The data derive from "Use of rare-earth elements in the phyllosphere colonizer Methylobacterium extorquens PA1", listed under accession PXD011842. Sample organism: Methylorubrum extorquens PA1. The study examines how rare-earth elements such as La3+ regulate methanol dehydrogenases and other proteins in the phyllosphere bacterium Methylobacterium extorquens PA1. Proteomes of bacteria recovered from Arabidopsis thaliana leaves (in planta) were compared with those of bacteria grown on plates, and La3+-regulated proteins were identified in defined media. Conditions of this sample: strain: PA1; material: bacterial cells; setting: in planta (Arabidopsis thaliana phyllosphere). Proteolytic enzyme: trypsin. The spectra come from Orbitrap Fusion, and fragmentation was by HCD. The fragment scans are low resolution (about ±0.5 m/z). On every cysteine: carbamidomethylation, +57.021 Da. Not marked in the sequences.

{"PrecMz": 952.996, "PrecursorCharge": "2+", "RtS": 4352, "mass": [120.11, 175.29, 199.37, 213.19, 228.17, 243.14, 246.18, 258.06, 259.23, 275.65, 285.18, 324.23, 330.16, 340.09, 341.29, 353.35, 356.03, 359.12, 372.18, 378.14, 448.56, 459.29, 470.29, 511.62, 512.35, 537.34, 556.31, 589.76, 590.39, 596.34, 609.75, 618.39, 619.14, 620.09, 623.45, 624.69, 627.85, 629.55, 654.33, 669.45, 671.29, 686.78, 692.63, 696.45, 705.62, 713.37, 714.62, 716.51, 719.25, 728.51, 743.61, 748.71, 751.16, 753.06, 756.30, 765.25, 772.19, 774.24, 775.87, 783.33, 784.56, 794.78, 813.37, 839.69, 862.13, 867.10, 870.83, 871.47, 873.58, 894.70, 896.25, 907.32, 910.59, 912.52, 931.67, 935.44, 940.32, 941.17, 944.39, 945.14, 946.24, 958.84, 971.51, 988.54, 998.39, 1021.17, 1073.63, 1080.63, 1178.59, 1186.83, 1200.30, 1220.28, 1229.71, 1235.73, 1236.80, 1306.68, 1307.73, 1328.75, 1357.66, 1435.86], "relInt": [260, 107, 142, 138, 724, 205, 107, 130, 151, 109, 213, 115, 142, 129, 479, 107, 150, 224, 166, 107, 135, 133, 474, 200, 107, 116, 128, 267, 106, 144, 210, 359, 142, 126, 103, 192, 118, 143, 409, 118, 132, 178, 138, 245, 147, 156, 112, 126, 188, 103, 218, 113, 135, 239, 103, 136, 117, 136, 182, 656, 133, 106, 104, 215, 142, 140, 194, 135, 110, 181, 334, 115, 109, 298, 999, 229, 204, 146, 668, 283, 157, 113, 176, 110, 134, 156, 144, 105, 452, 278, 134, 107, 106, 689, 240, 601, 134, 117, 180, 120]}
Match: [Carbamyl]-ALLEEAGPQGLSHAEIAR
Chance of being right: 90%
Elemental formula: C81H133N25O28 | Backbone bonds with an ion: 11 of 17 | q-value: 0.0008
Fragment annotation: 228.17 = b2 | 1235.73 = y12 | 944.39 = precursor-H2O^2+ | 783.33 = y7 | 1306.68 = y13 | 341.29 = b3 | 470.29 = b4 | 1178.59 = y11 | 654.33 = y13^2+ | 618.39 = y12^2+ | 896.25 = y17^2+ or y8 | 696.45 = y6 | 1236.80 = y12 13C | 935.44 = b9-NH3 or y9-H2O | 359.12 = y3 | 839.69 = y16^2+ | 1307.73 = y13 13C | 1435.86 = y14 | 1328.75 = b13-H2O | 246.18 = y2 | 175.29 = y1